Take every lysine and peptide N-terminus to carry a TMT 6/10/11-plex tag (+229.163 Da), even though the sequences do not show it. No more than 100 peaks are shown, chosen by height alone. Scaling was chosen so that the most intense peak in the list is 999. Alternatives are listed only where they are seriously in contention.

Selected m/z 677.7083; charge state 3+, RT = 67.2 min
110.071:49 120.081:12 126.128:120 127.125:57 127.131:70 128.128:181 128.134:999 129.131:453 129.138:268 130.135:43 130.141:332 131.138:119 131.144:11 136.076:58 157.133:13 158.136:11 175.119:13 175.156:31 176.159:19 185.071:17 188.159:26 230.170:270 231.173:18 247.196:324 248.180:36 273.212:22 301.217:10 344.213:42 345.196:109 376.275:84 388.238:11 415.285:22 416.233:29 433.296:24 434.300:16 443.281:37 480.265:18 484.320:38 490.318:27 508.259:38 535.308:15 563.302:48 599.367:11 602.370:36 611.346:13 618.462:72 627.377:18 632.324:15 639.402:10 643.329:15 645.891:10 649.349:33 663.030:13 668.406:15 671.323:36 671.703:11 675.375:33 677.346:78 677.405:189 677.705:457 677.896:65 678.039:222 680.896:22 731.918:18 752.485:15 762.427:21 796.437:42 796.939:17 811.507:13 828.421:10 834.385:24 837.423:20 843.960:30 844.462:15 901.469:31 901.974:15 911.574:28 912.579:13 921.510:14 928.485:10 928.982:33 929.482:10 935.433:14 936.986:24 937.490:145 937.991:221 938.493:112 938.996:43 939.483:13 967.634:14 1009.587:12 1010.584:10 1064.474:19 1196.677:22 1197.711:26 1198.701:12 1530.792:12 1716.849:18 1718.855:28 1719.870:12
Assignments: y1 at 376.275, y4 at 967.634, y4++ at 484.320, y6 at 1197.711, y6++ at 599.367, y7++ at 680.896, y8++ at 762.427, y9++ at 843.960, b1 at 345.196, b2 at 508.259, b3 at 671.323, b4 at 834.385, b5 at 935.433, b6 at 1064.474, b9++ at 828.421, a2 at 480.265, a3 at 643.329, precursor-H2O+++ at 671.703, precursor+++ at 677.705, imm F at 120.081, imm Y at 136.076, intact tag at 230.170, tag reporter at 126.128, tag reporter at 127.125, tag reporter at 127.131, tag reporter at 128.128, tag reporter at 128.134, tag reporter at 129.131, tag reporter at 129.138, tag reporter at 130.135, tag reporter at 130.141, tag reporter at 131.138, tag reporter at 131.144, intact tag 13C at 231.173, precursor+++ 13C at 678.039, y9++ 13C at 844.462
ID: DYYYTESFKK - near certain
Formula: C88[13C]12H146N15[15N]3O26 | Monoisotopic mass: 2030.0969 Da | Error: +3.0 ppm | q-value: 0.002 | Taxon: Plasmodium falciparum | Observed mass: 2030.103 Da | Order not shown by the fragments: S7-K9

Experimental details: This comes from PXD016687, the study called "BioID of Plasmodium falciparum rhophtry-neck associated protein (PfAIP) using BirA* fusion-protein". The sample comes from Plasmodium falciparum. The study characterises the rhoptry protein ARO and its interacting protein AIP in Plasmodium falciparum and their role in red blood cell invasion. Proximity biotinylation (DiQ-BioID) was used: parasites expressing PfAIP-2xFKBP-GFP and a mCherry-FRB-BirA* ligase were split into rapalog-treated and untreated cultures, biotinylated proteins were enriched and compared by TMT labelling. Sample details: material: schizont-infected erythrocytes; genotype: PfAIP-2xFKBP-GFP with mCherry-FRB-BirA* ligase; extract: streptavidin enrichment of biotinylated proteins; method: TMT labelling, nanoLC-MS/MS Q Exactive Plus, positive DDA; mixed samples: rapalog-treated and untreated. Digestion protease: trypsin.